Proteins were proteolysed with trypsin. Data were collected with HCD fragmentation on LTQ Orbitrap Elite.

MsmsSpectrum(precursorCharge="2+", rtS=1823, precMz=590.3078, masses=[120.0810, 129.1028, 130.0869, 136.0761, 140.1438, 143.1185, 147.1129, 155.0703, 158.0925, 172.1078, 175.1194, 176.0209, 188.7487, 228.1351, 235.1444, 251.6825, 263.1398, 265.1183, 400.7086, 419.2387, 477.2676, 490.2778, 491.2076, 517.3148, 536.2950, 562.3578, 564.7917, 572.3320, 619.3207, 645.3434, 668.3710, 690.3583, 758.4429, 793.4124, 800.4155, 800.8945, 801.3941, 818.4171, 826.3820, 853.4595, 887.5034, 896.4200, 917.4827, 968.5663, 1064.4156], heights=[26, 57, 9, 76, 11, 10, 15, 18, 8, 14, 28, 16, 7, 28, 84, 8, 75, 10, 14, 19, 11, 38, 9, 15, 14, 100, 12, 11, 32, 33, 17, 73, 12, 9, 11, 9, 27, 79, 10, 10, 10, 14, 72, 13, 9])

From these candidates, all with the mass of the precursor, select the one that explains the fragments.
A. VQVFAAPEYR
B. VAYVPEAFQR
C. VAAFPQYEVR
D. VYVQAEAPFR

D - VYVQAEAPFR. b and y ions matched in the spectrum: 2 for A, 1 for B, 1 for C and 7 for D.

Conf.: 90%
Interpreted peaks: [(235.1444, "a(2)"), (818.4171, "y(7)"), (136.0761, "immonium Y"), (263.1398, "b(2)"), (917.4827, "y(8)"), (490.2778, "y(4)"), (619.3207, "y(5)"), (175.1194, "y(1)"), (228.1351, "internal VQ"), (801.3941, "y(7)-NH3"), (120.0810, "immonium F"), (419.2387, "y(3)"), (400.7086, "y(7)-H2O²⁺"), (158.0925, "y(1)-NH3")]